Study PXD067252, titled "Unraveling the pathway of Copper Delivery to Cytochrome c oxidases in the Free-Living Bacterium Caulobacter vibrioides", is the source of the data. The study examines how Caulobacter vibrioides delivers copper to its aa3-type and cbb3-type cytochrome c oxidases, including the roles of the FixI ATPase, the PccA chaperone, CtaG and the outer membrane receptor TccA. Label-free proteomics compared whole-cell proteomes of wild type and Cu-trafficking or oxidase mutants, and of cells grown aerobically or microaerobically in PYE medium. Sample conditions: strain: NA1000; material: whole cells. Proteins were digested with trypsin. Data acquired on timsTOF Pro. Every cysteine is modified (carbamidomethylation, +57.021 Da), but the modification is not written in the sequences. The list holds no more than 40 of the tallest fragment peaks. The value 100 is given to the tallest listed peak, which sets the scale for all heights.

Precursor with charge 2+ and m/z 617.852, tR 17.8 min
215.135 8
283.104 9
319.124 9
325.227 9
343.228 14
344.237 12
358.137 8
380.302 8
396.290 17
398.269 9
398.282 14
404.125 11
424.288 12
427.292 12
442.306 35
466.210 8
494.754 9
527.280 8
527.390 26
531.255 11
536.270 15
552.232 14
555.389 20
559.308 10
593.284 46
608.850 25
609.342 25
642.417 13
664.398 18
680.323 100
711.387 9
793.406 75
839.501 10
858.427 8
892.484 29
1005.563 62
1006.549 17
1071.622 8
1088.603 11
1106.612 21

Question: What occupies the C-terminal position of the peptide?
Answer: K, that is, lysine.

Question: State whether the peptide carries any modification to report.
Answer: No, nothing to report.

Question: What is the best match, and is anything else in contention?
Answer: KTIVLSGGTSSGK
Estimated probability: 99%
Could also be: none

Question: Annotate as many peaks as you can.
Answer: 536.270: y6 | 593.284: y7 | 680.323: y8 | 793.406: y9 | 892.484: y10 | 1005.563: y11 | 1106.612: y12 | 442.306: b4 | 555.389: b5 | 642.417: b6 | 1088.603: b12 | 325.227: b3-H2O | 424.288: b4-H2O | 839.501: b9-H2O | 608.850: precursor-H2O^2 | 609.342: precursor-NH3^2 | 427.292: internal TIVL

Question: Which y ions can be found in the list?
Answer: y6, y7, y8, y9, y10, y11 and y12.

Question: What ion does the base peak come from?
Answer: mz=680.323; ion=y8; description=the last 8 residues (SGGTSSGK), charge 1+